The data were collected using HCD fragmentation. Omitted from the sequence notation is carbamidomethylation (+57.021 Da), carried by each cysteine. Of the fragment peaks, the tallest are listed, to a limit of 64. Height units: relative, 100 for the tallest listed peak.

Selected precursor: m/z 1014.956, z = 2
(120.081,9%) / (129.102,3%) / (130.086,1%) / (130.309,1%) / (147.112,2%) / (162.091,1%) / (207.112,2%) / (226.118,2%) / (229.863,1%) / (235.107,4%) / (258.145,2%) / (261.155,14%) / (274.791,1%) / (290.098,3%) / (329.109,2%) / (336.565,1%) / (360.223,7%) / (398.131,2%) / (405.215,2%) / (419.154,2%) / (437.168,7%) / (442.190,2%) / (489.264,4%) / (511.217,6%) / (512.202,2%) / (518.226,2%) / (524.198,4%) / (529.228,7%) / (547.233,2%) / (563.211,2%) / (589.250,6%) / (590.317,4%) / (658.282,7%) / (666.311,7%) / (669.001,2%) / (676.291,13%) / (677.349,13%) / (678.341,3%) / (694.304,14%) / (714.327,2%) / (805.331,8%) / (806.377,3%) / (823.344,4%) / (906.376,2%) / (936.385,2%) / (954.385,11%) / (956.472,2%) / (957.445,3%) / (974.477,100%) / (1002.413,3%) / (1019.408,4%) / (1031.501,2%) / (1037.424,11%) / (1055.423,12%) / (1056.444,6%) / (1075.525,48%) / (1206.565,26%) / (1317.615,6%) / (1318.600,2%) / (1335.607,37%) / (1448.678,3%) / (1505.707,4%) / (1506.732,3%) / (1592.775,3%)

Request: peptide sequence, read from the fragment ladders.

The 2+ precursor ion, m/z 1014.956, has neutral mass 2027.897 Da.

The y ions, taken from the C-terminus, build up from water plus a proton (19.018):
y1 147.112: +128.094 = K
y2 261.155: +114.043 = N
y3 360.223: +99.068 = V
y4 489.264: +129.041 = E
y5 590.317: +101.053 = T
y6 677.349: +87.032 = S
y(n) 974.477: +297.128 = an unread stretch
y(n) 1075.525: +101.048 = T
y(n) 1206.565: +131.040 = M
y(n) 1335.607: +129.042 = E
y(n) 1448.678: +113.071 = L/I
y(n) 1505.707: +57.029 = G
Remainder from the last y ion to MH+: 523.20 = an unread stretch

b ions, from the N-terminus, starting at a proton (1.007):
b2 235.107: +234.100 = a gap that could be A + Y, or F + S, or H + P
b4 437.168: +202.061 = a gap that could be A + M, or D + S
b5 524.198: +87.030 = S
b7 694.304: +170.106 = a gap that could be A + V, or G + L/I
b8 823.344: +129.040 = E
b9 954.385: +131.041 = M
b10 1055.423: +101.038 = T

These steps get as far as <234.100><202.061>SGLEMT<297.128>STEVNK, leaving the gaps open. Leu and Ile weigh the same, so both are written L.

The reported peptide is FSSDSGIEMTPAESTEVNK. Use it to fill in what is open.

Gap 234.100 -> FS (234.100)
Gap 202.061 -> SD (202.059)
Gap 297.128 -> PAE (297.132)
Calculated mass 2027.899 Da; observed 2027.897 Da.

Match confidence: secure, 99%
Fragment ions: {"y1": 147.112, "y2": 261.155, "y3": 360.223, "y4": 489.264, "y5": 590.317, "y6": 677.349, "y9": 974.477, "y10": 1075.525, "y11": 1206.565, "y12": 1335.607, "y13": 1448.678, "y14": 1505.707, "b2": 235.107, "b4": 437.168, "b5": 524.198, "b7": 694.304, "b8": 823.344, "b9": 954.385, "b10": 1055.423, "y1-H2O": 129.102, "y1-NH3": 130.086, "y9-H2O": 956.472, "y9-NH3": 957.445, "b4-H2O": 419.154, "b6-H2O": 563.211, "b7-H2O": 676.291, "b8-H2O": 805.331, "b10-H2O": 1037.424, "a2": 207.112, "a7": 666.311, "internal SGI": 258.145, "internal SSD": 290.098, "imm F": 120.081}